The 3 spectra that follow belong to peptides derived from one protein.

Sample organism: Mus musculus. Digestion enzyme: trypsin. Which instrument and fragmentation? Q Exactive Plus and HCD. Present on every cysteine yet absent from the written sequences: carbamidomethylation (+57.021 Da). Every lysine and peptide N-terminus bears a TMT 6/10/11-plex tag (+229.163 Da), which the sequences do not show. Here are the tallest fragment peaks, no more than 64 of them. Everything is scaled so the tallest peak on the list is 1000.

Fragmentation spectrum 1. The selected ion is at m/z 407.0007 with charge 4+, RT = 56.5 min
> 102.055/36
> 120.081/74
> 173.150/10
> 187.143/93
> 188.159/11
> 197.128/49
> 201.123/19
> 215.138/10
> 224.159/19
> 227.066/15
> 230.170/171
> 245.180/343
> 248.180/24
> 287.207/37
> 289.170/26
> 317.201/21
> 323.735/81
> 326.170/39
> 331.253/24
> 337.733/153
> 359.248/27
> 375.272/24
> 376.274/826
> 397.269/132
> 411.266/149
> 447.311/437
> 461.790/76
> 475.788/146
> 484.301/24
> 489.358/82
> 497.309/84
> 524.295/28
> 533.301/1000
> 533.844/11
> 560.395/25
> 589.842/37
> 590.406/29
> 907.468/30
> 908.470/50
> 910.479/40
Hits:
* SKFEDLAK | high
Assigned peaks:
376.274 y1
447.311 y2
224.159 y2^2+
560.395 y3
317.201 b1
337.733 b2^2+
411.266 b3^2+
475.788 b4^2+
533.301 b5^2+
589.842 b6^2+
359.248 y1-NH3
524.295 b5-H2O^2+
102.055 imm. E
120.081 imm. F
230.170 tag ion

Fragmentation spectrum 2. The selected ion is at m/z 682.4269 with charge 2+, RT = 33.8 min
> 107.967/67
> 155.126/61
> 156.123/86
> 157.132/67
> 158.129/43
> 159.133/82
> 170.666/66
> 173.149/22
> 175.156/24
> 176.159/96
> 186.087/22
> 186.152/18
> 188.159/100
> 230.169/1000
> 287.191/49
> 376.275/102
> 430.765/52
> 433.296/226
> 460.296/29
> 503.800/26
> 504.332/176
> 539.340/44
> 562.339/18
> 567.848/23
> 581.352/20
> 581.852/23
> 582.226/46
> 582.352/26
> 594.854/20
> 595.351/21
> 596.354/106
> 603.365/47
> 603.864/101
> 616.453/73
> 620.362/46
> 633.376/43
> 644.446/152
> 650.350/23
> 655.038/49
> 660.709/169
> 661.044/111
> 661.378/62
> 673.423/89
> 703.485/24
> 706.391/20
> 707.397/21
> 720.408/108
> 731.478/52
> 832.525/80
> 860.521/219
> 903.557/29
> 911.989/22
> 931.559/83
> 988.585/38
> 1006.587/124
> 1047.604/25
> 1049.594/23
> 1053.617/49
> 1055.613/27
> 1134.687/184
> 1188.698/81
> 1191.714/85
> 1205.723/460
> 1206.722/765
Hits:
* GKSEAGK | high
Assigned peaks:
376.275 y1
433.296 y2
504.332 y3
633.376 y4
720.408 y5
539.340 y6^2+
287.191 b1
644.446 b2
731.478 b3
860.521 b4
430.765 b4^2+
931.559 b5
988.585 b6
616.453 a2
703.485 a3
832.525 a4
673.423 precursor-H2O^2+
230.169 tag ion

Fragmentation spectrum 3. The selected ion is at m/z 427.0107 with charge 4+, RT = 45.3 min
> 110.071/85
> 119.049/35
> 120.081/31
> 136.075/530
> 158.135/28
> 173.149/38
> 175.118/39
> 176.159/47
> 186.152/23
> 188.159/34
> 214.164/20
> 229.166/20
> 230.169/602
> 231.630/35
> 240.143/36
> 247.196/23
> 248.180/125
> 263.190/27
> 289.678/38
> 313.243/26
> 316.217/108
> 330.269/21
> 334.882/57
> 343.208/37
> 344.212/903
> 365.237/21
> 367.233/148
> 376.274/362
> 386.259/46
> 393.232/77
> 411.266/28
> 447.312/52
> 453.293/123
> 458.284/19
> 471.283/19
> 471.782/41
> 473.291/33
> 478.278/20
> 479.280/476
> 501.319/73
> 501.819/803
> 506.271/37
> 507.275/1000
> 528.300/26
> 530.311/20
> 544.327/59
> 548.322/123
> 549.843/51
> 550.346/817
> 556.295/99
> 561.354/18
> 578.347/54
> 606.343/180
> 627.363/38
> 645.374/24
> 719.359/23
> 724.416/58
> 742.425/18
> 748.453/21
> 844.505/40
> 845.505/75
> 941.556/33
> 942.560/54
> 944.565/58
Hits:
* NYVPPKGDK | high
Assigned peaks:
376.274 y1
548.322 y3
453.293 y4^2+
501.819 y5^2+
334.882 y5^3+
550.346 y6^2+
367.233 y6^3+
344.212 b1
507.275 b2
606.343 b3
473.291 y2-H2O
530.311 y3-H2O
316.217 a1
479.280 a2
578.347 a3
627.363 internal PKGD
724.416 internal PPKGD
136.075 imm. Y
230.169 tag ion

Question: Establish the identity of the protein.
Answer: High mobility group protein B2 (Hmgb2, P30681).

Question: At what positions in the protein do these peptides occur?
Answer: SKFEDLAK (58-65), NYVPPKGDK (77-85), GKSEAGK (166-172).

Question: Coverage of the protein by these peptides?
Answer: That is 24 of 210 residues, so 11%.